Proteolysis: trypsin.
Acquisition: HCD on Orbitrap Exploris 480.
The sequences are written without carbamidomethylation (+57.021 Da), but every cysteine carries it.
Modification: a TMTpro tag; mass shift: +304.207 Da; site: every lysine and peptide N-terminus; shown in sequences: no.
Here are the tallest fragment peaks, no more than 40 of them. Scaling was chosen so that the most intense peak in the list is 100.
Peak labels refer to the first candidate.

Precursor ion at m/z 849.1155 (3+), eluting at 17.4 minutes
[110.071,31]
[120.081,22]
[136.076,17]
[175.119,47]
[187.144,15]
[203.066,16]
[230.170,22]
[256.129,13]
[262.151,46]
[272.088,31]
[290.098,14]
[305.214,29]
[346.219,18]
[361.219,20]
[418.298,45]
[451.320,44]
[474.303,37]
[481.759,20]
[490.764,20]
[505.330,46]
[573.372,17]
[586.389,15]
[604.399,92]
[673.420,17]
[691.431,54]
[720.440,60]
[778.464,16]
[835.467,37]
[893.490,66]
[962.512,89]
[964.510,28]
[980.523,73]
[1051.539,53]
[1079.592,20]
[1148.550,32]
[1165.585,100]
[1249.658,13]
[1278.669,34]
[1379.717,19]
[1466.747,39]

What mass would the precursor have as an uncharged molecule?
The m/z less the proton mass (1.00728), all multiplied by 3, is 2544.325 Da.

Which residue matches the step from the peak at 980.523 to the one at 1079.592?
The gap amounts to 99.069; the matching residue is valine (V) at residue mass 99.068.

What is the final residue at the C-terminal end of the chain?
Arginine, R.

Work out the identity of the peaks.
y1: 175.119
y2: 262.151
y3: 361.219
y4: 474.303
y5: 573.372
y6: 720.440
y7: 835.467
y8: 964.510
y9: 1051.539
y10: 1165.585
y11: 1278.669
y12: 1379.717
y13: 1466.747
b1: 418.298
b2: 505.330
b3: 604.399
b4: 691.431
b5: 778.464
b6: 893.490
b7: 980.523
b8: 1079.592
y10-NH3: 1148.550
b3-H2O: 586.389
b4-H2O: 673.420
b7-H2O: 962.512
b10-H2O: 1249.658
internal-SD: 203.066
internal-SSD-H2O: 272.088
internal-SSD: 290.098
imm. F: 120.081
cleaved tag: 305.214

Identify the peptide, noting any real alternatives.
ISVSSDSVSTLNSEDFVLVSR
Confidence: 0.99

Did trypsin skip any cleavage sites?
There are none.

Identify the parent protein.
Rab GTPase-activating protein 1 (Rabgap1, A2AWA9), residues 10 to 30.